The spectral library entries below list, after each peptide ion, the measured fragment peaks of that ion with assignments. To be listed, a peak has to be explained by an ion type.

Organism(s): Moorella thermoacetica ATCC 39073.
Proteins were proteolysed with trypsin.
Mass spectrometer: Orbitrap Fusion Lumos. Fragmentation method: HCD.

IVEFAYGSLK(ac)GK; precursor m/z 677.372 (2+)
120.081 10 F immonium
126.092 15 K(ac)-NH3 immonium
129.102 16 y1-H2O
136.076 40 Y immonium
147.113 12 y1
185.165 100 a2
204.134 15 y2
213.160 68 b2
324.191 23 b3-H2O
341.220 10 int. LK(ac)G
342.201 37 b3
374.239 37 y3
487.323 14 y4
574.357 12 y5
631.378 55 y6
794.442 63 y7
865.477 49 y8
1012.544 37 y9
1141.594 46 y10
Chance of being right: 90%

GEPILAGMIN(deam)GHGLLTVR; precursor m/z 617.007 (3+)
110.071 20 H immonium
159.076 18 a2
175.119 56 y1
187.072 13 b2
242.150 49 int. LAG
324.230 21 int. PIL
358.212 29 y3-NH3
373.189 25 int. LAGM
426.757 14 y8^2
484.269 38 y9^2
540.812 28 y10^2
634.843 59 y12^2
658.430 34 y6
670.363 51 y13^2
717.896 13 y14-H2O^2
726.905 60 y14^2
783.442 15 y15^2
852.513 24 y8
967.534 100 y9
1080.614 33 y10
Chance of being right: 99%

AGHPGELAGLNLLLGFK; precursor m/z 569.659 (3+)
110.072 30 H immonium
120.081 43 F immonium
129.103 27 y1-H2O
147.113 24 y1
242.150 35 int. LAG
266.125 24 b3
351.203 42 y3
464.289 53 y4
549.243 31 b6
577.374 64 y5
662.327 47 b7
690.458 42 y6
733.367 28 b8
790.385 100 b9
804.499 73 y7
903.469 18 b10
974.612 29 y9
1017.516 27 b11
Chance of being right: 99%

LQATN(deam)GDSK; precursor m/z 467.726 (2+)
129.103 30 y1-H2O
130.087 10 y1-NH3
147.113 19 y1
155.082 7 int. AT-H2O
172.108 3 int. QA-CO
173.056 4 int. N(deam)G
173.092 4 int. AT
200.103 3 int. QA
214.155 4 a2
216.135 16 y2-H2O
225.124 29 b2-NH3
234.145 100 y2
242.150 50 b2
288.083 19 int. N(deam)GD
311.638 4 y6^2
313.188 7 b3
331.162 3 y3-H2O
349.172 14 y3
375.115 7 int. N(deam)GDS
388.183 6 y4-H2O
389.132 14 int. TN(deam)GD
402.181 14 y8-H2O^2
406.194 55 y4
503.211 12 y5-H2O
504.199 9 y5-NH3
521.221 80 y5
604.259 9 y6-H2O
622.270 40 y6
675.296 16 y7-H2O
693.307 68 y7
803.355 4 y8-H2O
804.340 24 y8-NH3
821.366 4 y8
Chance of being right: 99%